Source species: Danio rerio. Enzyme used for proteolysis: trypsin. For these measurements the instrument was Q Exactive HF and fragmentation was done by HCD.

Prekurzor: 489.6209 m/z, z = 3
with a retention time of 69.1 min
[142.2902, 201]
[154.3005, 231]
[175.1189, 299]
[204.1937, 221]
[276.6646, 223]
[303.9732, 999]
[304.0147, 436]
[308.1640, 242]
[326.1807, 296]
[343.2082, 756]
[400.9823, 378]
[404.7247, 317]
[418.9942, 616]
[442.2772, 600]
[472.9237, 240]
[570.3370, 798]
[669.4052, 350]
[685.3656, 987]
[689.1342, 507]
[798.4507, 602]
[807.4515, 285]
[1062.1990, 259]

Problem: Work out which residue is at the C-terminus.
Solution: Arginine, i.e. R.

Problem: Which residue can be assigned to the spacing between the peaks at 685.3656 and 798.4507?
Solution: Measured gap 113.0851 versus residue mass 113.0841: a match to leucine or isoleucine (L/I).

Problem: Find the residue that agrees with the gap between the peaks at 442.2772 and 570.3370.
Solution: Spacing 128.0598 -> glutamine (Q), residue mass 128.0586.

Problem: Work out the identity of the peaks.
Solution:
175.1189 → y1 +R
343.2082 → y3 +PA
442.2772 → y4 +V
570.3370 → y5 +Q
669.4052 → y6 +V
685.3656 → b6
798.4507 → b7 +I
326.1807 → y3-NH3

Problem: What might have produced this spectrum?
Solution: TAHVYLIVQVPAR
Probability correct: 0.99

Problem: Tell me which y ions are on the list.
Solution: y1, y3, y4, y5 and y6.

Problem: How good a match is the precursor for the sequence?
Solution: That is an error of +0.2 ppm, since the calculated m/z is 489.6208.